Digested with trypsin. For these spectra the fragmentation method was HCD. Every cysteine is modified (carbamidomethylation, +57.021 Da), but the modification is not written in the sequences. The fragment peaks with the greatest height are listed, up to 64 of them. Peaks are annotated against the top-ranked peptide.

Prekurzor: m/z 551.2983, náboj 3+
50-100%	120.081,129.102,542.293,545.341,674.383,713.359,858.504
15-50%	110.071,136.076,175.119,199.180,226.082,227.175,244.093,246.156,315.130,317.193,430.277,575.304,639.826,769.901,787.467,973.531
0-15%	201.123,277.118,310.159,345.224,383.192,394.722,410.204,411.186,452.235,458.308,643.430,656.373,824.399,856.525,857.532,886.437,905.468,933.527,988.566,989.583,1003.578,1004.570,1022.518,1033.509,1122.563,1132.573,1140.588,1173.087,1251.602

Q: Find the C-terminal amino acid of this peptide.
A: R (arginine).

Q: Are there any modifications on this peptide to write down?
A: No, none to report.

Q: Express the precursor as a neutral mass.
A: Neutral mass = 3 × (m/z − 1.00728) = 1650.873 Da.

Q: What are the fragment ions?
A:
- immonium F, 120.081
- y1, 175.119
- a2, 199.180
- b2, 227.175
- y6^2, 394.722
- y7^2, 452.235
- y9^2, 575.304
- y10^2, 639.826
- y11^2, 713.359
- y12^2, 769.901
- y7-NH3, 886.437
- y8-NH3, 1033.509
- y9-NH3, 1132.573

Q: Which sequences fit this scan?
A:
* LLFEVFDENRLTR	near certain, 99%